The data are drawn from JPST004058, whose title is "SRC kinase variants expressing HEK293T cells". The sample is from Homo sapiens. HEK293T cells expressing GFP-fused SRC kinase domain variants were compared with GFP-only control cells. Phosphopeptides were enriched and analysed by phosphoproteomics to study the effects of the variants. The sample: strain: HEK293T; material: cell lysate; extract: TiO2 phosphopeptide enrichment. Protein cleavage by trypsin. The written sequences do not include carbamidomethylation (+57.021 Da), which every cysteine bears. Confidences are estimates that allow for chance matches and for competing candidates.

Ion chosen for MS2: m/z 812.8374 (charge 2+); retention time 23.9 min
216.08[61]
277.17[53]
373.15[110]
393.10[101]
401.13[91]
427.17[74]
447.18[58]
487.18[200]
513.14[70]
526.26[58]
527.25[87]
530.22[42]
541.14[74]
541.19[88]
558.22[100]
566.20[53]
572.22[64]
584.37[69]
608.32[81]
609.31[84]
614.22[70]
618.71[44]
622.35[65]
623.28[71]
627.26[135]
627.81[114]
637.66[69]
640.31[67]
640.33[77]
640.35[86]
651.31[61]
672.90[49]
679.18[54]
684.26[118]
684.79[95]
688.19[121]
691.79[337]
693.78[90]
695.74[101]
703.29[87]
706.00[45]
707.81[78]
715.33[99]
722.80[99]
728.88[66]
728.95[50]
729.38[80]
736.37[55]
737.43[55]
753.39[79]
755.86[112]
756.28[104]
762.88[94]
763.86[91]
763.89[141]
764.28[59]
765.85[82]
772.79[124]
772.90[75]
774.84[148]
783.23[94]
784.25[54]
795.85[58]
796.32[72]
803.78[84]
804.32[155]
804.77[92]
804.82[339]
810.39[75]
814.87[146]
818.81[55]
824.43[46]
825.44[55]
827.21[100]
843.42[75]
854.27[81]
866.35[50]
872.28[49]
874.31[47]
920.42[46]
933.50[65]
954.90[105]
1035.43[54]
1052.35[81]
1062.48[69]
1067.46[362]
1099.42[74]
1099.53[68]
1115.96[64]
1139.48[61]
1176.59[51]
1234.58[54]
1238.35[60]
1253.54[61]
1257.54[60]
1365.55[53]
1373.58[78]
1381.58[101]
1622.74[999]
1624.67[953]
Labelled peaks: 487.18 = b4 | 526.26 = y4 | 541.19 = b5-NH3 | 558.22 = b5 | 623.28 = y5-NH3 | 627.26 = y10++ | 640.31 = y5 | 736.37 = y6-NH3 | 753.39 = y6 | 763.86 = precursor-H3PO4++ | 783.23 = b6-H2O | 804.32 = precursor-NH3++ | 824.43 = y7 | 854.27 = b7-H2O | 872.28 = b7 | 1067.46 = y8 | 1099.42 = b9 | 1253.54 = y10 | 1381.58 = y11 | 1624.67 = precursor
Peptide: NEQDAY[Phospho]AINSYTR (firm)
Formula: C65H98N19O28P
Precursor error: +2.2 ppm
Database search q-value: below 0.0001
Measured neutral mass: 1623.660 Da